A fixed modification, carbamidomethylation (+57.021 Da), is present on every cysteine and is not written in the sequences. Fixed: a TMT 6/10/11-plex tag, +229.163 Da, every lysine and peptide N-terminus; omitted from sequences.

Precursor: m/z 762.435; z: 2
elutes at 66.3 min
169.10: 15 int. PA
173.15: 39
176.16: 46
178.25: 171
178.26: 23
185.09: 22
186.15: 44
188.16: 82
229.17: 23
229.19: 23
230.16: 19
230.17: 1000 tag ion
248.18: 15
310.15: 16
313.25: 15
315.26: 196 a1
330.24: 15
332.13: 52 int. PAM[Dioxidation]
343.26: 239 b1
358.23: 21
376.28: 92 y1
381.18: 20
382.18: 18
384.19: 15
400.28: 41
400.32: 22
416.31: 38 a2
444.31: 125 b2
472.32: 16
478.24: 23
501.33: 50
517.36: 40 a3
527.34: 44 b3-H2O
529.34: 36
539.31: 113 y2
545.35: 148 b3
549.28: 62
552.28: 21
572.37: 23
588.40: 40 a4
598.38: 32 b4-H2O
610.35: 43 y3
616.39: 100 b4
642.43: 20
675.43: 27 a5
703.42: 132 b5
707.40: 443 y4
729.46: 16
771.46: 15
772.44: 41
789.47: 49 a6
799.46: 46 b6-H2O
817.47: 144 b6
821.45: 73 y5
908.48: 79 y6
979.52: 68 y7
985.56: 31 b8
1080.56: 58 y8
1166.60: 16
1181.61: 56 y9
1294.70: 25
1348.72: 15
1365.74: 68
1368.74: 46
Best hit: LTTASNPAM[Dioxidation]K
Assignment confidence: 90%
Chemical formula: C59[13C]8H116N14[15N]2O21S; Calculated mass: 1522.8431 Da; Matched intensity: 75%; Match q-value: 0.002; Species: Desulfitobacterium hafniense; Stretches of unproven order: none

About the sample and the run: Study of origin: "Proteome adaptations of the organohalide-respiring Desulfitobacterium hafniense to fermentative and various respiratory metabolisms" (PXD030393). Taxonomy: Desulfitobacterium hafniense DCB-2. Conditions of this sample: strain: DCB-2; material: cells; extract: OFF-Gel peptide fraction; fraction: 12. The digestion used trypsin. Measured on Orbitrap Fusion Lumos (HCD).